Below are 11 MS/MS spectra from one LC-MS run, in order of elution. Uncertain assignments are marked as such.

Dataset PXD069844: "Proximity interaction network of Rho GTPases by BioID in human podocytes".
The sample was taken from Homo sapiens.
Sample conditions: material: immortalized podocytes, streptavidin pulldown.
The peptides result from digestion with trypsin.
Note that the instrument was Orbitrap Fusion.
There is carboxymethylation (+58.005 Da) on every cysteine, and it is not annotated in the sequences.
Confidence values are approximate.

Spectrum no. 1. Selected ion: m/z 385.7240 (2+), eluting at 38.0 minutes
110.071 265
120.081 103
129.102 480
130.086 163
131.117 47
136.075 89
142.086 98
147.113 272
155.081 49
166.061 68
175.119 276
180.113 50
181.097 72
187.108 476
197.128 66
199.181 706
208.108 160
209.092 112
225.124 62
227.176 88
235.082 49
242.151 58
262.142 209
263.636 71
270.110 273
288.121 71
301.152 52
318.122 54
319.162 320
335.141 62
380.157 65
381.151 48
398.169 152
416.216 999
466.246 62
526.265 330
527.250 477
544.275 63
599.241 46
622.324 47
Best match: LLQPGDK, very high
Explained intensity: 66%
Identified fragments:
y(1)-H2O: 129.102
y(1)-NH3: 130.086
y(1): 147.113
PG internal: 155.081
a(2): 199.181
b(2): 227.176
LQ internal: 242.151
y(2): 262.142
y(5)-H2O 2+: 263.636
PGD internal: 270.110
y(3)-H2O: 301.152
y(3): 319.162
QPGD internal: 398.169
y(4): 416.216
y(5)-H2O: 526.265
y(5)-NH3: 527.250
y(5): 544.275

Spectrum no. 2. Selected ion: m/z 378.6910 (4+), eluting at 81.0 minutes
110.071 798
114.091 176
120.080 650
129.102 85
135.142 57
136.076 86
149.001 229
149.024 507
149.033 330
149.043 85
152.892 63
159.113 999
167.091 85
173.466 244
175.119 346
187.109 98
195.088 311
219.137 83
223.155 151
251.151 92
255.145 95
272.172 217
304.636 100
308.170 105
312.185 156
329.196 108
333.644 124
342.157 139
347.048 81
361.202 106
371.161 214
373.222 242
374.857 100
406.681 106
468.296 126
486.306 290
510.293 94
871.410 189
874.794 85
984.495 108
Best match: SVFGHICSHLTPR, very high
Explained intensity: 62% | Protein match: Myb-binding protein 1A (MYBBP1A, Q9BQG0)
Identified fragments:
H immonium: 110.071
F immonium: 120.080
a(2): 159.113
y(1): 175.119
b(2): 187.109
GH internal: 195.088
HI-CO internal: 223.155
HI internal: 251.151
y(2)-NH3: 255.145
y(2): 272.172
GHI internal: 308.170
y(5) 2+: 312.185
FGH internal: 342.157
y(3): 373.222
y(4)-H2O: 468.296
y(4): 486.306
y(7): 871.410
y(8): 984.495

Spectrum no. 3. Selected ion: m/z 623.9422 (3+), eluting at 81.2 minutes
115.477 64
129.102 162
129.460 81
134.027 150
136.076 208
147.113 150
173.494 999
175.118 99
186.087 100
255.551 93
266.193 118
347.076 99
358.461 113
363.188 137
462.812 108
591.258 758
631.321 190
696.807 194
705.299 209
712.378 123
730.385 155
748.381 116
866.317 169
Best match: SPYTVTVGQACNPSACR, high
Explained intensity: 44% | Protein match: Filamin-A (FLNA, P21333)
Identified fragments:
Y immonium: 136.076
y(1): 175.118
GQ internal: 186.087
y(5): 591.258
b(6)-H2O: 631.321
y(6): 705.299
b(7)-H2O: 730.385
b(7): 748.381
y(7): 866.317

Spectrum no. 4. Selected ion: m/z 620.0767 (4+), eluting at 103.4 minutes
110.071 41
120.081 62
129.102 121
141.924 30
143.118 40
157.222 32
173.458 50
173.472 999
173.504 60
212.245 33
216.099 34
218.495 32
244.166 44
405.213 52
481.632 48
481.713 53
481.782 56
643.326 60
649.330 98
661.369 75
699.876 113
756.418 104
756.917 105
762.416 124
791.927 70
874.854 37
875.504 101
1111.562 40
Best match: KFAVSQM(+15.99)SALLDSAHLLASSTQR, high
Explained intensity: 37% | Protein match: AP-3 complex subunit delta-1 (AP3D1, O14617)
Identified fragments:
H immonium: 110.071
F immonium: 120.081
FAVS internal: 405.213
y(12) 2+: 643.326
y(6): 649.330
b(6): 661.369
y(13) 2+: 699.876
y(14) 2+: 756.418
y(14) 2+ isotope: 756.917
y(7): 762.416
y(15) 2+: 791.927
y(8): 875.504

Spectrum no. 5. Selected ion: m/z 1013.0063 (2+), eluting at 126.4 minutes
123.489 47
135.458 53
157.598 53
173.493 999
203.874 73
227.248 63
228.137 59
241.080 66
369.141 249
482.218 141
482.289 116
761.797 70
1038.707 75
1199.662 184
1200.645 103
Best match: (-17.03)-QEQINTEPLEDTVLSPTK, low
Identified fragments:
b(2): 241.080
b(3): 369.141
b(4): 482.218
y(11): 1199.662

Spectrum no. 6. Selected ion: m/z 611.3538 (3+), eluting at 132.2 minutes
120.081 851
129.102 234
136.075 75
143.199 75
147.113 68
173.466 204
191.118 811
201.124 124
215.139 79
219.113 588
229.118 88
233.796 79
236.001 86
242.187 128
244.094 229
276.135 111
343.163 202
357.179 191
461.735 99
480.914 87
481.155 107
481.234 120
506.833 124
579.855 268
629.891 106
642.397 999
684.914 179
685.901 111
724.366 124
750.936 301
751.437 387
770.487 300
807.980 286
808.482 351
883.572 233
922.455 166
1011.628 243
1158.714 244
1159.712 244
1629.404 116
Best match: AFLDQVFQLKPGLSLR, high
Explained intensity: 71% | Protein match: Guanine nucleotide exchange factor C9orf72 (C9orf72, Q96LT7)
Identified fragments:
F immonium: 120.081
a(2): 191.118
LS internal: 201.124
b(2): 219.113
LD internal: 229.118
LK internal: 242.187
DQ internal: 244.094
FQ internal: 276.135
DQV internal: 343.163
LDQ internal: 357.179
y(10) 2+: 579.855
y(6): 642.397
y(12)-NH3 2+: 684.914
y(13) 2+: 750.936
y(13) 2+ isotope: 751.437
y(7): 770.487
y(8): 883.572
y(9): 1011.628
y(10): 1158.714
y(10) isotope: 1159.712

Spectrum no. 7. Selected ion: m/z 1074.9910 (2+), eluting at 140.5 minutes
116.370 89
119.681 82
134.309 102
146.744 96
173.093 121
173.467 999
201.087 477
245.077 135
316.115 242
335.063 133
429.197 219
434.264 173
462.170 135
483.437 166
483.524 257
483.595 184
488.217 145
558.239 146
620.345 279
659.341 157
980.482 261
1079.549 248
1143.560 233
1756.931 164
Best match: AELDEAYDVYNM(+15.99)VWSTVK, high
Explained intensity: 46% | Protein match: Protein diaphanous homolog 3 (DIAPH3, Q9NSV4)
Identified fragments:
a(2): 173.093
b(2): 201.087
DEA internal: 316.115
b(4): 429.197
y(4): 434.264
b(5): 558.239
y(5): 620.345
y(8): 980.482
y(9)-CH4SO: 1079.549
y(9): 1143.560

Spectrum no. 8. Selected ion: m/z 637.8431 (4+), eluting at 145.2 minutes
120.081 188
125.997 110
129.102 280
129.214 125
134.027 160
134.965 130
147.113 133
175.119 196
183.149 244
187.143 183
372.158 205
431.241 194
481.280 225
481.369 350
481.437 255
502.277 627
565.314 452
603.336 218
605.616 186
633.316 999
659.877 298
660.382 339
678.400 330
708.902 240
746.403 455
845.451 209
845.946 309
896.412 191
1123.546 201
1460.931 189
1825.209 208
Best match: LKDALLDHDLALPLCLLMAQQR, high
Explained intensity: 48% | Protein match: THO complex subunit 2 (THOC2, Q8NI27)
Identified fragments:
y(1): 175.119
PLC internal: 372.158
y(3): 431.241
y(4): 502.277
b(11) 2+: 603.336
y(5): 633.316
b(12) 2+: 659.877
b(12) 2+ isotope: 660.382
y(6): 746.403
b(15) 2+: 845.451
b(15) 2+ isotope: 845.946

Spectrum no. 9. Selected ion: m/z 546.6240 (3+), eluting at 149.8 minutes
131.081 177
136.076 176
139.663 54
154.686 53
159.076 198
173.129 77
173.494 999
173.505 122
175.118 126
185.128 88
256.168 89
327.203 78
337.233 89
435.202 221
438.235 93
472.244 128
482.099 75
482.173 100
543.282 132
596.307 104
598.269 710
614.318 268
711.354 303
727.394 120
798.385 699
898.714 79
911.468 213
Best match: SAELAAALLSIYMER, very high
Explained intensity: 69% | Protein match: Extended synaptotagmin-1 (ESYT1, Q9BSJ8)
Identified fragments:
a(2): 131.081
Y immonium: 136.076
b(2): 159.076
y(1): 175.118
LA internal: 185.128
LAA internal: 256.168
LAAA internal: 327.203
y(3): 435.202
b(5): 472.244
b(6): 543.282
b(7)-H2O: 596.307
y(4): 598.269
b(7): 614.318
y(5): 711.354
b(8): 727.394
y(6): 798.385
y(7): 911.468

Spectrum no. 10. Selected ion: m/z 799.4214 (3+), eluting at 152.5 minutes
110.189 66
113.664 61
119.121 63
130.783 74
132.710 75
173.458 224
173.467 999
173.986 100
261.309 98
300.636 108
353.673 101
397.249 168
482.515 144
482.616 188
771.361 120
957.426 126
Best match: LPSVLISSVSTLLEADLGQHCR, low
Identified fragments:
b(4): 397.249
y(6): 771.361
y(8): 957.426

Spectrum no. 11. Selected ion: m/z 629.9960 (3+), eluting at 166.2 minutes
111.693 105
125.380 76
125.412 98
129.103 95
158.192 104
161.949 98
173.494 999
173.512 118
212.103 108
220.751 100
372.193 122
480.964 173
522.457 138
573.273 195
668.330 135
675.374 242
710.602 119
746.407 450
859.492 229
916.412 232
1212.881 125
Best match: TM(+15.99)PNILDDIIASVVENK, high
Explained intensity: 42% | Protein match: Probable JmjC domain-containing histone demethylation protein 2C (JMJD1C, Q15652)
Identified fragments:
y(1)-H2O: 129.103
y(3)-H2O: 372.193
b(5): 573.273
PNILDD internal: 668.330
y(6): 675.374
y(7): 746.407
y(8): 859.492
b(8): 916.412